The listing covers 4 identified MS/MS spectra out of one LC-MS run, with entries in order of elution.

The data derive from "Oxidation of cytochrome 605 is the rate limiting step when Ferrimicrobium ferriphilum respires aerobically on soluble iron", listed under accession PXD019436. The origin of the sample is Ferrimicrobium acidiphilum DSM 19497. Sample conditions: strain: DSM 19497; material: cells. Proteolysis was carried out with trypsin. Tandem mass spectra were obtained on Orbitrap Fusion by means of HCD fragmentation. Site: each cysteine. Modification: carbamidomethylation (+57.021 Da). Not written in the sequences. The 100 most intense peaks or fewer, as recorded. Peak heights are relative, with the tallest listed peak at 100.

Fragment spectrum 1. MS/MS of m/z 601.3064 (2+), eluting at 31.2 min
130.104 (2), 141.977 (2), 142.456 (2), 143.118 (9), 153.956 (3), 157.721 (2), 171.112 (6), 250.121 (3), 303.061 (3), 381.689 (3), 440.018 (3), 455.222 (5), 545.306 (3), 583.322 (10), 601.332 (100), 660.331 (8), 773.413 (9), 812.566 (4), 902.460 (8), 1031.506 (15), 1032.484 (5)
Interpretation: AVEELDQLER (99%)
Bonds covered: 5 of 9; Precursor neutral mass: 1200.598 Da
Ions assigned:
1031.506 y8
773.413 y6
143.118 a2
902.460 y7
660.331 y5
171.112 b2
545.306 y4

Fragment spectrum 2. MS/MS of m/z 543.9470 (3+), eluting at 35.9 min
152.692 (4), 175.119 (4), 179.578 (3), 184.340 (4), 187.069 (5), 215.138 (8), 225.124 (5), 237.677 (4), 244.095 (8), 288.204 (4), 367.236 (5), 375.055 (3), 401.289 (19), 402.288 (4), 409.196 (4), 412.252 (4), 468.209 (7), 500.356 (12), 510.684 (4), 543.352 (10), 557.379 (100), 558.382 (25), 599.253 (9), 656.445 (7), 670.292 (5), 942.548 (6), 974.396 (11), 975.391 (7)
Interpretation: ELGEGMAGDNVGVLLR (90%)
Bonds covered: 7 of 15; Precursor neutral mass: 1628.819 Da
Ions assigned:
557.379 y5
558.382 y5 M+1
401.289 y3
500.356 y4
974.396 b10
599.253 b6-H2O
215.138 a2
244.095 internal GEG
468.209 b5-H2O
975.391 b10 M+1
656.445 y6
942.548 y9
225.124 b2-H2O
670.292 b7-H2O
288.204 y2
175.119 y1

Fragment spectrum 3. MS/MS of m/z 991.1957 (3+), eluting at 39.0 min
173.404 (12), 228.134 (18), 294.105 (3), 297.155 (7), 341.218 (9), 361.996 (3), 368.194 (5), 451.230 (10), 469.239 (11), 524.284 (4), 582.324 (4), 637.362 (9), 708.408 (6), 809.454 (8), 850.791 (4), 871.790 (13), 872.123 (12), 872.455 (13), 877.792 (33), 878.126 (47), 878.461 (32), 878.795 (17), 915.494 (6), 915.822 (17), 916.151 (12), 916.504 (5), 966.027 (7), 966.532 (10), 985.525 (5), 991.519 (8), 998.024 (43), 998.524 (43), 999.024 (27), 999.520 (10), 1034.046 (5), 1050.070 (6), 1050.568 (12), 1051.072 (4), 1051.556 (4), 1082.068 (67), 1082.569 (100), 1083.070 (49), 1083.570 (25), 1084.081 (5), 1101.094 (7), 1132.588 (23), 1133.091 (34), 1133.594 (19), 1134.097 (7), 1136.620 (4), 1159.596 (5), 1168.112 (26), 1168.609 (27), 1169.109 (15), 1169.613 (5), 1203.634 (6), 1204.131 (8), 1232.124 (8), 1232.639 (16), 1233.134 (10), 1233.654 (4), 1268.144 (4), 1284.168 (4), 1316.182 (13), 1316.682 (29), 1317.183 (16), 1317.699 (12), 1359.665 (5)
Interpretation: INLPAGAATPAPPVGTALGPHGIQTM(+15.99)EFVK (90%)
Bonds covered: 9 of 29; Precursor neutral mass: 2970.565 Da
Ions assigned:
1082.569 y21++ M+1
1082.068 y21++
1083.070 y21++ M+2
878.126 y27+++ M+1
998.524 y19++ M+1
998.024 y19++
1133.091 y22++ M+1
877.792 y27+++
878.461 y27+++ M+2
1316.682 y27++ M+1
999.024 y19++ M+2
1168.609 y23++ M+1
1168.112 y23++
1083.570 y21++ M+3
1132.588 y22++
1133.594 y22++ M+2
228.134 b2
878.795 y27+++ M+3
1317.183 y27++ M+2
1169.109 y23++ M+2
1316.182 y27++
1050.568 y21-CH4SO++ M+1
469.239 internal PAGAAT
966.532 y19-CH4SO++ M+1
999.520 y19++ M+3
341.218 b3
637.362 b7
1204.131 y24++ M+1
809.454 b9
1232.124 y25++
966.027 y19-CH4SO++
297.155 internal PAGA
1134.097 y22++ M+3
708.408 b8
1050.070 y21-CH4SO++
1203.634 y24++
368.194 internal PAGAA
985.525 prec-NH3+++
1159.596 y23-NH3++
1169.613 y23++ M+3
1359.665 y12
1051.072 y21-CH4SO++ M+2

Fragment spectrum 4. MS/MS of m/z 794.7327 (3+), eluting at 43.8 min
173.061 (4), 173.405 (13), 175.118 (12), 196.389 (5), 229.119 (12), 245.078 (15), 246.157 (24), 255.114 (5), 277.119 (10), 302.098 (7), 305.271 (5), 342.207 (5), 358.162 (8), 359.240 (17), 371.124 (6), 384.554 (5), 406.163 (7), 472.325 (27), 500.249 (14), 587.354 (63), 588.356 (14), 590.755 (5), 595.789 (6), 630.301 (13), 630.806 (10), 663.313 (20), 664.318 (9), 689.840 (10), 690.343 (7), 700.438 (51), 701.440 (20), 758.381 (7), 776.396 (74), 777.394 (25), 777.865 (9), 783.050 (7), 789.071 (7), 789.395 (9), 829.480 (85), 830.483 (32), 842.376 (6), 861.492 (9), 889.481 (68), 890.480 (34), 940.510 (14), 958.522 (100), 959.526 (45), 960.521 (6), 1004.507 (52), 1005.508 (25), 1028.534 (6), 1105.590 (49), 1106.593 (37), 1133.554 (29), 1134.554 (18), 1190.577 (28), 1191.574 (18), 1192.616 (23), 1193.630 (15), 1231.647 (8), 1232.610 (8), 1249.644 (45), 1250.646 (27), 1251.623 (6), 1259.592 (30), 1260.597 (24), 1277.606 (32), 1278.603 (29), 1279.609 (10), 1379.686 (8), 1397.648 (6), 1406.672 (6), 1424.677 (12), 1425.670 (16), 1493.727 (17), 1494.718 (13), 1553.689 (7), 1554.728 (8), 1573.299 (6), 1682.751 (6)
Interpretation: ERVDYLLDEGSFEELDLLAR (99%)
Bonds covered: 16 of 19; Precursor neutral mass: 2381.176 Da
Ions assigned:
958.522 y8
829.480 y7
776.396 b6
889.481 b7
587.354 y5
1004.507 b8
700.438 y6
1105.590 y9
959.526 y8 M+1
1249.644 y11
1106.593 y9 M+1
890.480 b7 M+1
1277.606 b11
830.483 y7 M+1
1259.592 b11-H2O
1133.554 b9
1278.603 b11 M+1
1190.577 b10
1250.646 y11 M+1
472.325 y4
777.394 b6 M+1
1005.508 b8 M+1
1260.597 b11-H2O M+1
246.157 y2
1192.616 y10
663.313 b5
701.440 y6 M+1
1134.554 b9 M+1
1191.574 b10 M+1
1493.727 y13
359.240 y3
1425.670 b12 M+1
1193.630 y10 M+1
245.078 internal DE
500.249 b4
940.510 y8-H2O
588.356 y5 M+1
1494.718 y13 M+1
630.301 b11-H2O++
175.118 y1
229.119 internal LD
1424.677 b12
689.840 y12++
630.806 b11-H2O++ M+1
1279.609 b11 M+2
277.119 internal FE
664.318 b5 M+1
1232.610 y11-NH3
1231.647 y11-H2O
358.162 internal LDE
758.381 b6-H2O
690.343 y12++ M+1
789.071 prec-NH3+++
406.163 internal FEE
302.098 internal DEG
595.789 b10++
960.521 y8 M+2
1682.751 b14
1406.672 b12-H2O
342.207 y6-NH3++